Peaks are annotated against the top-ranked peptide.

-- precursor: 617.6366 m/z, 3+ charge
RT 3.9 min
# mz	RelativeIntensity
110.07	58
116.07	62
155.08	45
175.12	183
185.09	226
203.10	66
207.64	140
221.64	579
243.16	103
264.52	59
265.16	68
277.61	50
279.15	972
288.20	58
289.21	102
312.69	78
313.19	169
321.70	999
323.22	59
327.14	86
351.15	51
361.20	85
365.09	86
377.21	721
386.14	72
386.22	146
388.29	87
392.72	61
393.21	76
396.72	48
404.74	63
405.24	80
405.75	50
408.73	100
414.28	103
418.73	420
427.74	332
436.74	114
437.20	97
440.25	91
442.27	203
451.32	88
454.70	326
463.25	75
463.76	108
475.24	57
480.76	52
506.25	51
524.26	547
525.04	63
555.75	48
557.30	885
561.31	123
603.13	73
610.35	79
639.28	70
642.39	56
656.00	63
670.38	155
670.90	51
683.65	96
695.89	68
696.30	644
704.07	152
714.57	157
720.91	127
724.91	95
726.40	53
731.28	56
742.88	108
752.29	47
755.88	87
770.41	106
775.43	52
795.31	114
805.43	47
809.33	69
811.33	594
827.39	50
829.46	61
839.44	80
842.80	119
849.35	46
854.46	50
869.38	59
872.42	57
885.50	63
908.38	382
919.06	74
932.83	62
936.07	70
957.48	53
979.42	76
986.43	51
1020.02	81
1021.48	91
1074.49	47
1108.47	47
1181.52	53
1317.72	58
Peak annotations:
175.12,y1 +R
361.20,y2 +W
524.26,y3 +Y
639.28,y4 +D
696.30,y5 +G
811.33,y6 +D
908.38,y7 +P
454.70,y7^2+
979.42,y8 +A
1181.52,y10 +TT
442.27,b1 +(tmtpro)-H
221.64,b1^2+
557.30,b2 +D
279.15,b2^2+
670.38,b3 +I
386.22,b4^2+ +T
436.74,b5^2+ +T
506.25,y3-18
377.21,b4-18^2+
854.46,b5-18
427.74,b5-18^2+
463.25,b6-18^2+
414.28,a1
642.39,a3
110.07,imm H
Putative peptide: (tmtpro)-HDITTAPDGDYWR - firm
Modified residues: a TMTpro tag on the N-terminus
Theoretical neutral mass: 1849.8920 Da
Intensity explained: 51%
Cleavages seen: 12 of 12
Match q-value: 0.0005
Protein's organism: Homo sapiens
Observed mass: 1849.888 Da
Order not shown by the fragments: none

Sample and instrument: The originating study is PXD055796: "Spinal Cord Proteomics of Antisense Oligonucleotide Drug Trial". Biological source: Homo sapiens. The enzyme used for digestion was trypsin. Precursors were fragmented using HCD; instrument: Orbitrap Astral.